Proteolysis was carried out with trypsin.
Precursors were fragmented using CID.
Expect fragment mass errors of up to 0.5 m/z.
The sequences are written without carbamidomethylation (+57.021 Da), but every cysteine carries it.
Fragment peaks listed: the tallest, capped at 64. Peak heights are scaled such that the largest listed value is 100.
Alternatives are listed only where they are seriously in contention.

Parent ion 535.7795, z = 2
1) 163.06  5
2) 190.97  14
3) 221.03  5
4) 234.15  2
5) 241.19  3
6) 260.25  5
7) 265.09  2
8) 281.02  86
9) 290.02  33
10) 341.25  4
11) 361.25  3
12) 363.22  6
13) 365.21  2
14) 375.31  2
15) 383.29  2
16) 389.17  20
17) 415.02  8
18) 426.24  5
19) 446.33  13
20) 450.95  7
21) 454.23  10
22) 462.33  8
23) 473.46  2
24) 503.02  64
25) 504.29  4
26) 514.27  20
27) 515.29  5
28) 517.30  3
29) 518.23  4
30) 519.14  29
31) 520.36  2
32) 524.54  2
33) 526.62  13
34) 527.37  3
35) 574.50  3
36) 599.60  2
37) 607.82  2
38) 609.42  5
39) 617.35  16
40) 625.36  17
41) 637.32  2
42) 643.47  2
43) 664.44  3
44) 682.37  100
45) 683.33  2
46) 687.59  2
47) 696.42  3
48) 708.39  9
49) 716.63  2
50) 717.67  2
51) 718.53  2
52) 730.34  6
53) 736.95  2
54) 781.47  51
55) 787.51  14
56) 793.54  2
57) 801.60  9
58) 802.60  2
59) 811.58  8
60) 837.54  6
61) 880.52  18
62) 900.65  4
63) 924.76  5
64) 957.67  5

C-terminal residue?
K, lysine.

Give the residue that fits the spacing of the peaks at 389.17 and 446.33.
Gap 57.16: glycine (G), residue mass 57.02.

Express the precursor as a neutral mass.
The neutral mass is 1069.544 Da, from (m/z − 1.00728) × 2.

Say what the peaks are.
234.15 = y2 +SK, 363.22 = y3 +E, 462.33 = y4 +V, 625.36 = y5 +Y, 682.37 = y6 +G, 781.47 = y7 +V, 880.52 = y8 +V, 190.97 = b1 +(carb)-F, 290.02 = b2 +V, 389.17 = b3 +V, 446.33 = b4 +G, 609.42 = b5 +Y, 708.39 = b6 +V, 837.54 = b7 +E, 664.44 = y6-H2O, 163.06 = a1, 361.25 = a3, 526.62 = p-H2O^2, 683.33 = y6 isotope

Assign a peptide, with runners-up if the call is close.
(carb)-FVVGYVESK
ID confidence: 90%

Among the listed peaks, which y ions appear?
y2, y3, y4, y5, y6, y7 and y8.

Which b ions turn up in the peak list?
b1, b2, b3, b4, b5, b6 and b7.

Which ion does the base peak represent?
The ion y6 accounts for m/z 682.37: the last 6 residues (GYVESK), charge 1+.